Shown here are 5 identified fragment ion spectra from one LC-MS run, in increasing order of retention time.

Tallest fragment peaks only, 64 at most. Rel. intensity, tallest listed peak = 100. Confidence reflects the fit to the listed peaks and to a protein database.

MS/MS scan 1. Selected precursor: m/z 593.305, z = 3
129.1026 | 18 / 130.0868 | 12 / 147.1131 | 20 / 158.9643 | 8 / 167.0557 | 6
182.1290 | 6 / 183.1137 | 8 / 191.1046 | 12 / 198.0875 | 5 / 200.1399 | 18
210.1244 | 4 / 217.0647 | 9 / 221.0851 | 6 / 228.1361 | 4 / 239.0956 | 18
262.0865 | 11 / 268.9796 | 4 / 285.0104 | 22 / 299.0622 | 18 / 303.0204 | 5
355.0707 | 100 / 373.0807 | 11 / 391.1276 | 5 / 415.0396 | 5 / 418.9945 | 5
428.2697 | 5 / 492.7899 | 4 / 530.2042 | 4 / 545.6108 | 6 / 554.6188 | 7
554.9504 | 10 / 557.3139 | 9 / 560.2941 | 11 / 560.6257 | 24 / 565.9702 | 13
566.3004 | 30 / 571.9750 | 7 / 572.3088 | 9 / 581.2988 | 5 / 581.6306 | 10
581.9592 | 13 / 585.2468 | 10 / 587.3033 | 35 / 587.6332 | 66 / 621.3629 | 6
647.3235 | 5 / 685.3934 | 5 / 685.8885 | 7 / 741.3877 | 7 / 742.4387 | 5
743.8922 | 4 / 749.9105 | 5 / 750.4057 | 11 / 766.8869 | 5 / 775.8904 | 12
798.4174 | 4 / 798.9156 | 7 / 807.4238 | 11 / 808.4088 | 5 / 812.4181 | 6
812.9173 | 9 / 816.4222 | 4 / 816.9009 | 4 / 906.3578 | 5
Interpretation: M[Oxidation]NEEKEELKKQVEK, probability 0.90
Modified residues: oxidation on M1 | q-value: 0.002 | Observed mass: 1776.893 Da
Assignments:
129.1026 | 18 "y1-H2O+" / 130.0868 | 12 "y1-NH3+" / 147.1131 | 20 "y1+" / 158.9643 | 8 "unknown" / 167.0557 | 6 "unknown"
182.1290 | 6 "unknown" / 183.1137 | 8 "unknown" / 191.1046 | 12 "unknown" / 198.0875 | 5 "b2-CH4SO+" / 200.1399 | 18 "unknown"
210.1244 | 4 "unknown" / 217.0647 | 9 "unknown" / 221.0851 | 6 "unknown" / 228.1361 | 4 "unknown" / 239.0956 | 18 "unknown"
262.0865 | 11 "b2+" / 268.9796 | 4 "unknown" / 285.0104 | 22 "unknown" / 299.0622 | 18 "unknown" / 303.0204 | 5 "unknown"
355.0707 | 100 "unknown" / 373.0807 | 11 "unknown" / 391.1276 | 5 "b3+" / 415.0396 | 5 "unknown" / 418.9945 | 5 "unknown"
428.2697 | 5 "y7-NH3++" / 492.7899 | 4 "y8-NH3++" / 530.2042 | 4 "unknown" / 545.6108 | 6 "unknown" / 554.6188 | 7 "unknown"
554.9504 | 10 "unknown" / 557.3139 | 9 "y9-NH3++" / 560.2941 | 11 "unknown" / 560.6257 | 24 "unknown" / 565.9702 | 13 "unknown"
566.3004 | 30 "unknown" / 571.9750 | 7 "prec-CH4SO+++" / 572.3088 | 9 "prec-CH4SO+++ isotope" / 581.2988 | 5 "unknown" / 581.6306 | 10 "unknown"
581.9592 | 13 "unknown" / 585.2468 | 10 "unknown" / 587.3033 | 35 "prec-H2O+++" / 587.6332 | 66 "prec-NH3+++" / 621.3629 | 6 "y10-NH3++"
647.3235 | 5 "unknown" / 685.3934 | 5 "y11-H2O++" / 685.8885 | 7 "y11-NH3++" / 741.3877 | 7 "unknown" / 742.4387 | 5 "y6-NH3+"
743.8922 | 4 "unknown" / 749.9105 | 5 "y12-H2O++" / 750.4057 | 11 "y12-NH3++" / 766.8869 | 5 "unknown" / 775.8904 | 12 "unknown"
798.4174 | 4 "unknown" / 798.9156 | 7 "unknown" / 807.4238 | 11 "y13-NH3++" / 808.4088 | 5 "unknown" / 812.4181 | 6 "unknown"
812.9173 | 9 "unknown" / 816.4222 | 4 "unknown" / 816.9009 | 4 "unknown" / 906.3578 | 5 "b7+"

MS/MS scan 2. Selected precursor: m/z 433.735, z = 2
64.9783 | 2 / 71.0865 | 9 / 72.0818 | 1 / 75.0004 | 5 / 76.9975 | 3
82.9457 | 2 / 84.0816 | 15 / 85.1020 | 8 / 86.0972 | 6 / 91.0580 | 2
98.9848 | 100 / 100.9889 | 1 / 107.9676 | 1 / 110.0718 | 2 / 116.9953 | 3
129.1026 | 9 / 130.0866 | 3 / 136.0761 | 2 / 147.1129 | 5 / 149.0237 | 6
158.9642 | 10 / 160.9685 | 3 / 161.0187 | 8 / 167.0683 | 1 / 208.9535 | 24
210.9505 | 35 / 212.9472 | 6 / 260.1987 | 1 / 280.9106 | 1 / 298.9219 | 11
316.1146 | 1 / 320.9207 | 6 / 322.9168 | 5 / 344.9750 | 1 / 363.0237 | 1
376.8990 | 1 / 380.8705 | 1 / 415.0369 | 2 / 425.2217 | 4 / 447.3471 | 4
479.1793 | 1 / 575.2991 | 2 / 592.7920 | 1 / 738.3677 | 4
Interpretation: KYDEAIK, probability 0.90
Modified residues: none | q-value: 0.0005 | Observed mass: 865.455 Da
Assignments:
64.9783 | 2 "unknown" / 71.0865 | 9 "unknown" / 72.0818 | 1 "unknown" / 75.0004 | 5 "unknown" / 76.9975 | 3 "unknown"
82.9457 | 2 "unknown" / 84.0816 | 15 "imm K-NH3" / 85.1020 | 8 "unknown" / 86.0972 | 6 "imm L/I" / 91.0580 | 2 "unknown"
98.9848 | 100 "unknown" / 100.9889 | 1 "unknown" / 107.9676 | 1 "unknown" / 110.0718 | 2 "unknown" / 116.9953 | 3 "unknown"
129.1026 | 9 "y1-H2O+" / 130.0866 | 3 "y1-NH3+" / 136.0761 | 2 "imm Y" / 147.1129 | 5 "y1+" / 149.0237 | 6 "unknown"
158.9642 | 10 "unknown" / 160.9685 | 3 "unknown" / 161.0187 | 8 "unknown" / 167.0683 | 1 "unknown" / 208.9535 | 24 "unknown"
210.9505 | 35 "unknown" / 212.9472 | 6 "unknown" / 260.1987 | 1 "y2+" / 280.9106 | 1 "unknown" / 298.9219 | 11 "unknown"
316.1146 | 1 "unknown" / 320.9207 | 6 "unknown" / 322.9168 | 5 "unknown" / 344.9750 | 1 "unknown" / 363.0237 | 1 "unknown"
376.8990 | 1 "unknown" / 380.8705 | 1 "unknown" / 415.0369 | 2 "unknown" / 425.2217 | 4 "prec-NH3++" / 447.3471 | 4 "unknown"
479.1793 | 1 "unknown" / 575.2991 | 2 "y5+" / 592.7920 | 1 "unknown" / 738.3677 | 4 "y6+"

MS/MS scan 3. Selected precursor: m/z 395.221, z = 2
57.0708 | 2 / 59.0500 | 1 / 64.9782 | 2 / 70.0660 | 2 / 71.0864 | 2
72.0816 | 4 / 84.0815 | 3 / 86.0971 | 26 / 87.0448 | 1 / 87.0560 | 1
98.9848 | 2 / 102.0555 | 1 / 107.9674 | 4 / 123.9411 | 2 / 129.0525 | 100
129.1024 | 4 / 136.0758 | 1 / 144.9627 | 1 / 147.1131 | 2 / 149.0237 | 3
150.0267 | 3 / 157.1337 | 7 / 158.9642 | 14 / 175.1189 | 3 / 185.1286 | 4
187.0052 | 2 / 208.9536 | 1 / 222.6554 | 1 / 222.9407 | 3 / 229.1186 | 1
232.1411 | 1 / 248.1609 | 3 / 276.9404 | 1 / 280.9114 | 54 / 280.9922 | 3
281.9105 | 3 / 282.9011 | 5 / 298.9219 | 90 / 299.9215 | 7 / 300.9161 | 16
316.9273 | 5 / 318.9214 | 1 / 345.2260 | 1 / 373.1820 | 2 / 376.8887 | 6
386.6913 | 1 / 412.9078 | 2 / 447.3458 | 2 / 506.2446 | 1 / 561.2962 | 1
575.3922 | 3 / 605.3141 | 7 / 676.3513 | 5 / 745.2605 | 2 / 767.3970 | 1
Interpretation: LAVEETK, probability 0.90
Modified residues: none | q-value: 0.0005 | Observed mass: 788.427 Da
Assignments:
57.0708 | 2 "unknown" / 59.0500 | 1 "unknown" / 64.9782 | 2 "unknown" / 70.0660 | 2 "unknown" / 71.0864 | 2 "unknown"
72.0816 | 4 "imm V" / 84.0815 | 3 "imm K-NH3" / 86.0971 | 26 "imm L/I" / 87.0448 | 1 "unknown" / 87.0560 | 1 "unknown"
98.9848 | 2 "unknown" / 102.0555 | 1 "imm E" / 107.9674 | 4 "unknown" / 123.9411 | 2 "unknown" / 129.0525 | 100 "unknown"
129.1024 | 4 "y1-H2O+" / 136.0758 | 1 "unknown" / 144.9627 | 1 "unknown" / 147.1131 | 2 "y1+" / 149.0237 | 3 "unknown"
150.0267 | 3 "unknown" / 157.1337 | 7 "a2+" / 158.9642 | 14 "unknown" / 175.1189 | 3 "unknown" / 185.1286 | 4 "b2+"
187.0052 | 2 "unknown" / 208.9536 | 1 "unknown" / 222.6554 | 1 "unknown" / 222.9407 | 3 "unknown" / 229.1186 | 1 "unknown"
232.1411 | 1 "unknown" / 248.1609 | 3 "y2+" / 276.9404 | 1 "unknown" / 280.9114 | 54 "unknown" / 280.9922 | 3 "unknown"
281.9105 | 3 "unknown" / 282.9011 | 5 "unknown" / 298.9219 | 90 "unknown" / 299.9215 | 7 "unknown" / 300.9161 | 16 "unknown"
316.9273 | 5 "unknown" / 318.9214 | 1 "unknown" / 345.2260 | 1 "unknown" / 373.1820 | 2 "unknown" / 376.8887 | 6 "unknown"
386.6913 | 1 "unknown" / 412.9078 | 2 "unknown" / 447.3458 | 2 "unknown" / 506.2446 | 1 "y4+" / 561.2962 | 1 "unknown"
575.3922 | 3 "unknown" / 605.3141 | 7 "y5+" / 676.3513 | 5 "y6+" / 745.2605 | 2 "unknown" / 767.3970 | 1 "unknown"

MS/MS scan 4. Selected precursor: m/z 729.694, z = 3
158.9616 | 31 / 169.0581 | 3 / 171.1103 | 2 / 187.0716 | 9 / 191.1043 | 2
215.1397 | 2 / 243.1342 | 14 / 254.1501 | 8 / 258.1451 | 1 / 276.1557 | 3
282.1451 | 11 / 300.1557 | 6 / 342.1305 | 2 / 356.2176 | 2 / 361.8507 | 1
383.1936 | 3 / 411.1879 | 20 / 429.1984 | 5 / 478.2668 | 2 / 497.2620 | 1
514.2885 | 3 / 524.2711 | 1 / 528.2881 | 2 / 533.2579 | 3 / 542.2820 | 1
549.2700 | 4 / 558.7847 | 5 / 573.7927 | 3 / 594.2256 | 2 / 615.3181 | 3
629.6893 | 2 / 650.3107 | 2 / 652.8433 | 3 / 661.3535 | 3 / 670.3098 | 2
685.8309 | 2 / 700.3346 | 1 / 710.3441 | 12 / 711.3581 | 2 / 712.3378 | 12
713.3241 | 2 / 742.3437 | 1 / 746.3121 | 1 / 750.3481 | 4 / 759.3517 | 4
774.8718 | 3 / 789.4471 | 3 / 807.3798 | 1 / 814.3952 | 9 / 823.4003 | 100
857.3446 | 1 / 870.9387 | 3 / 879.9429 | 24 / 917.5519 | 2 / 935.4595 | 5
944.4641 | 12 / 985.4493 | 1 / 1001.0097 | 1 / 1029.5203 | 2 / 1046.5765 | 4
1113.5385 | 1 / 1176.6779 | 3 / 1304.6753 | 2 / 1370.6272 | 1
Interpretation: EGLELPEDEEEKKKQEEK, probability 0.99
Modified residues: none | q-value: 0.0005 | Observed mass: 2186.060 Da
Assignments:
158.9616 | 31 "unknown" / 169.0581 | 3 "unknown" / 171.1103 | 2 "unknown" / 187.0716 | 9 "b2+" / 191.1043 | 2 "unknown"
215.1397 | 2 "int. LE-CO" / 243.1342 | 14 "int. LE" / 254.1501 | 8 "unknown" / 258.1451 | 1 "y2-H2O+" / 276.1557 | 3 "y2+"
282.1451 | 11 "b3-H2O+" / 300.1557 | 6 "b3+" / 342.1305 | 2 "int. PED" / 356.2176 | 2 "int. LEL" / 361.8507 | 1 "unknown"
383.1936 | 3 "unknown" / 411.1879 | 20 "b4-H2O+" / 429.1984 | 5 "b4+" / 478.2668 | 2 "unknown" / 497.2620 | 1 "unknown"
514.2885 | 3 "a5+" / 524.2711 | 1 "b5-H2O+" / 528.2881 | 2 "unknown" / 533.2579 | 3 "y4+" / 542.2820 | 1 "b5+"
549.2700 | 4 "unknown" / 558.7847 | 5 "unknown" / 573.7927 | 3 "unknown" / 594.2256 | 2 "unknown" / 615.3181 | 3 "unknown"
629.6893 | 2 "unknown" / 650.3107 | 2 "unknown" / 652.8433 | 3 "y10++" / 661.3535 | 3 "y5+" / 670.3098 | 2 "unknown"
685.8309 | 2 "unknown" / 700.3346 | 1 "unknown" / 710.3441 | 12 "unknown" / 711.3581 | 2 "unknown" / 712.3378 | 12 "unknown"
713.3241 | 2 "unknown" / 742.3437 | 1 "unknown" / 746.3121 | 1 "unknown" / 750.3481 | 4 "unknown" / 759.3517 | 4 "unknown"
774.8718 | 3 "y12++" / 789.4471 | 3 "y6+" / 807.3798 | 1 "unknown" / 814.3952 | 9 "y13-H2O++" / 823.4003 | 100 "y13++"
857.3446 | 1 "unknown" / 870.9387 | 3 "y14-H2O++" / 879.9429 | 24 "y14++" / 917.5519 | 2 "unknown" / 935.4595 | 5 "y15-H2O++"
944.4641 | 12 "y15++" / 985.4493 | 1 "unknown" / 1001.0097 | 1 "y16++" / 1029.5203 | 2 "y17++" / 1046.5765 | 4 "y8+"
1113.5385 | 1 "unknown" / 1176.6779 | 3 "unknown" / 1304.6753 | 2 "y10+" / 1370.6272 | 1 "unknown"

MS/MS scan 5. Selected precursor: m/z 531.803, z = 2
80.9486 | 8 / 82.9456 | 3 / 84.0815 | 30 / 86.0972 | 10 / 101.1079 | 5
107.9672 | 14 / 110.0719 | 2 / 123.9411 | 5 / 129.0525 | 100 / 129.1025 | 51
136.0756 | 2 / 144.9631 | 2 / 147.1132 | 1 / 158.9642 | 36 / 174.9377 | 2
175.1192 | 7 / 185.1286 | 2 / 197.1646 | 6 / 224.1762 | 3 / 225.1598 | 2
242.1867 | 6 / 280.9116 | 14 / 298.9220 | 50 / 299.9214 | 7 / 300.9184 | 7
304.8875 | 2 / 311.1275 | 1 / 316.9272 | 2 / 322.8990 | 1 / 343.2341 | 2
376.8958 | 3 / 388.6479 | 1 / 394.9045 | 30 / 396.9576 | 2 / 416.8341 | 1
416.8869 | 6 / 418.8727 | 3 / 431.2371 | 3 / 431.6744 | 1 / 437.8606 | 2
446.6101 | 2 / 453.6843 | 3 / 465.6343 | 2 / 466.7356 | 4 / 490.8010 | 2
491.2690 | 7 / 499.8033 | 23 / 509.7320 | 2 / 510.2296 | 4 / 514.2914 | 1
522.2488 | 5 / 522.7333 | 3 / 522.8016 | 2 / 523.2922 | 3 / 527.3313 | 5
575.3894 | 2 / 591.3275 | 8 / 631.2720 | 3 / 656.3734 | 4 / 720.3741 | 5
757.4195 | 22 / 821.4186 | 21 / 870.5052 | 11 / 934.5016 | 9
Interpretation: KLTEGVLM[Oxidation]R, probability 0.90
Modified residues: oxidation on M8 | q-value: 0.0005 | Observed mass: 1061.591 Da
Assignments:
80.9486 | 8 "unknown" / 82.9456 | 3 "unknown" / 84.0815 | 30 "imm K-NH3" / 86.0972 | 10 "imm L/I" / 101.1079 | 5 "a1+"
107.9672 | 14 "unknown" / 110.0719 | 2 "unknown" / 123.9411 | 5 "unknown" / 129.0525 | 100 "unknown" / 129.1025 | 51 "unknown"
136.0756 | 2 "unknown" / 144.9631 | 2 "unknown" / 147.1132 | 1 "unknown" / 158.9642 | 36 "unknown" / 174.9377 | 2 "unknown"
175.1192 | 7 "y1+" / 185.1286 | 2 "unknown" / 197.1646 | 6 "unknown" / 224.1762 | 3 "b2-H2O+" / 225.1598 | 2 "b2-NH3+"
242.1867 | 6 "b2+" / 280.9116 | 14 "unknown" / 298.9220 | 50 "unknown" / 299.9214 | 7 "unknown" / 300.9184 | 7 "unknown"
304.8875 | 2 "unknown" / 311.1275 | 1 "unknown" / 316.9272 | 2 "unknown" / 322.8990 | 1 "unknown" / 343.2341 | 2 "b3+"
376.8958 | 3 "unknown" / 388.6479 | 1 "unknown" / 394.9045 | 30 "unknown" / 396.9576 | 2 "unknown" / 416.8341 | 1 "unknown"
416.8869 | 6 "unknown" / 418.8727 | 3 "unknown" / 431.2371 | 3 "unknown" / 431.6744 | 1 "unknown" / 437.8606 | 2 "unknown"
446.6101 | 2 "unknown" / 453.6843 | 3 "unknown" / 465.6343 | 2 "unknown" / 466.7356 | 4 "unknown" / 490.8010 | 2 "unknown"
491.2690 | 7 "unknown" / 499.8033 | 23 "prec-CH4SO++" / 509.7320 | 2 "unknown" / 510.2296 | 4 "unknown" / 514.2914 | 1 "unknown"
522.2488 | 5 "unknown" / 522.7333 | 3 "unknown" / 522.8016 | 2 "prec-H2O++" / 523.2922 | 3 "prec-NH3++" / 527.3313 | 5 "y5-CH4SO+"
575.3894 | 2 "unknown" / 591.3275 | 8 "y5+" / 631.2720 | 3 "unknown" / 656.3734 | 4 "y6-CH4SO+" / 720.3741 | 5 "y6+"
757.4195 | 22 "y7-CH4SO+" / 821.4186 | 21 "y7+" / 870.5052 | 11 "y8-CH4SO+" / 934.5016 | 9 "y8+"

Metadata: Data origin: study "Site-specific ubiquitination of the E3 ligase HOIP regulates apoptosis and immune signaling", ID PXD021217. The sample was taken from Homo sapiens. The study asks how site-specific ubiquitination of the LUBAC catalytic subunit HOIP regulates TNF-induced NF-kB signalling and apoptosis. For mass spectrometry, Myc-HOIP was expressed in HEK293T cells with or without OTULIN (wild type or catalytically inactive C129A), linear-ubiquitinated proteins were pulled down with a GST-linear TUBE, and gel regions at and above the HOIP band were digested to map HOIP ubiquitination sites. Sample conditions: strain: HEK293T; material: cells; extract: GST-linear TUBE pulldown, in-gel tryptic digest. Digestion: trypsin. Acquired on Q Exactive with HCD.